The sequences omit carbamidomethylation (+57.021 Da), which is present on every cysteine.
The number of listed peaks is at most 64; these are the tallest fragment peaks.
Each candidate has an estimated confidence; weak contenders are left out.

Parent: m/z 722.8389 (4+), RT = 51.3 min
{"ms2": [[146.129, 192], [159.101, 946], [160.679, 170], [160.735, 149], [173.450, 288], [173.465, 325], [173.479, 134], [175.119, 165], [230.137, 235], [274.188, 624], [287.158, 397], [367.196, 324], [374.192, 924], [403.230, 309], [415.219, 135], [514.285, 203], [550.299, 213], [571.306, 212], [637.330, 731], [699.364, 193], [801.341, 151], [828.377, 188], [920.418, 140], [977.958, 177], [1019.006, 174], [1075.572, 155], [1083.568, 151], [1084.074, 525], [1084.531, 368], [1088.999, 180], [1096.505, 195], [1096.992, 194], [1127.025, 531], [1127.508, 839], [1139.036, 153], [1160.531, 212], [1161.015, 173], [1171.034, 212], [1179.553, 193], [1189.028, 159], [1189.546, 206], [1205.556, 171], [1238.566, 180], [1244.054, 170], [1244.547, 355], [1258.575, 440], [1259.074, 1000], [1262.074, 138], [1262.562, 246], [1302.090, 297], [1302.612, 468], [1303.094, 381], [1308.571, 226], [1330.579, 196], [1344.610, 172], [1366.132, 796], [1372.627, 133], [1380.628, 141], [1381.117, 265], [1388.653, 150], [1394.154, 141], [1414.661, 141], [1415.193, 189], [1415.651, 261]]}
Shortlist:
1) KQEFSDPSLESQTADGTHGASQGVQQR	fairly confident
Modified residues: none; Molecular formula: C118H186N38O47; Monoisotopic mass: 2887.3333 Da; Error: -2.3 ppm; Explained intensity: 36%; Protein match: EvC complex member EVC (Evc, P57680); Residues: 828-854; Protein's organism: Mus musculus; Observed mass: 2887.326 Da; Residues the ladder does not order: D6-S21
Peaks accounted for: y1+ = 175.119 | z1+ = 159.101 | z2+ = 287.158 | z3+ = 415.219 | z4+ = 514.285 | z5+ = 571.306 | z6+ = 699.364 | z22++ = 1127.025 | z24++ = 1244.054 | z25++ = 1308.571 | z26++ = 1372.627 | c1+ = 146.129 | c2+ = 274.188 | c3+ = 403.230 | c4+ = 550.299 | c5+ = 637.330 | c25++ = 1302.090 | c26++ = 1366.132 | z24++ M+1 = 1244.547

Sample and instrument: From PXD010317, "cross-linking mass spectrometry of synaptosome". organism=Mus musculus. Conditions of this sample: run type: fraction series; strain: C57BL/6; material: cerebellum; extract: synaptosome fraction; treatment: DSSO cross-linking; fraction: SCX fraction 17. Protein cleavage by trypsin. Instrument: LTQ Orbitrap Elite, ETD.